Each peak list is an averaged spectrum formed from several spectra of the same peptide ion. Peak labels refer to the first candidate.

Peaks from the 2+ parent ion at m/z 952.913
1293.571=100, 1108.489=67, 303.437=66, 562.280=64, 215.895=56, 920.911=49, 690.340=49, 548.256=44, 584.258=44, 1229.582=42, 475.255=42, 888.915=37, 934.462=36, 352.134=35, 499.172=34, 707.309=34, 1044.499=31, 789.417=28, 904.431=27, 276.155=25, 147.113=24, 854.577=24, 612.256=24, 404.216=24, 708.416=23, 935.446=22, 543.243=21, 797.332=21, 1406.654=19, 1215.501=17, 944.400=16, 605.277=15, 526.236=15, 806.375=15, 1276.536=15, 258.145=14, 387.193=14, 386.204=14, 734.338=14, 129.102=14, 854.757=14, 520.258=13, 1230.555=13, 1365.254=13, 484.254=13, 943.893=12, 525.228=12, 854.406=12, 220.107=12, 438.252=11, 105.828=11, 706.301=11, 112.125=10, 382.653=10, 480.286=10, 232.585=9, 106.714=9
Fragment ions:
- 129.102: y1-H2O
- 147.113: y1
- 258.145: y2-H2O
- 276.155: y2
- 352.134: b3
- 386.204: y3-H2O
- 387.193: y3-NH3
- 404.216: y3
- 475.255: y4
- 499.172: b4
- 526.236: y9^2+
- 548.256: b5-CH4SO
- 562.280: y5
- 584.258: a5
- 605.277: b6-CH4SO
- 612.256: b5
- 690.340: y6
- 789.417: y7
- 797.332: b7
- 904.431: y8
- 920.911: prec-CH4SO^2+
- 943.893: prec-H2O^2+
- 944.400: prec-NH3^2+
- 1044.499: y10-CH4SO
- 1108.489: y10
- 1215.501: b11
- 1229.582: y12-CH4SO
- 1276.536: y12-NH3
- 1293.571: y12
- 1406.654: y13
Proposed peptide: FGM[Oxidation]M[Oxidation]LGQGM[Oxidation]DVQSAQEK
Confidence: 99%
Lower-ranked matches: none found
Modified residues: oxidation on M3, oxidation on M4 and oxidation on M9 | Molecular formula: C77H125N21O29S3 | Share of listed intensity explained: 64% | Bonds covered: 13 of 16 | Taxon: Escherichia coli | Order not fixed by the main ion series: F1-M3, G6-Q7

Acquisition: Species sampled: Escherichia coli. Fragmentation method: HCD.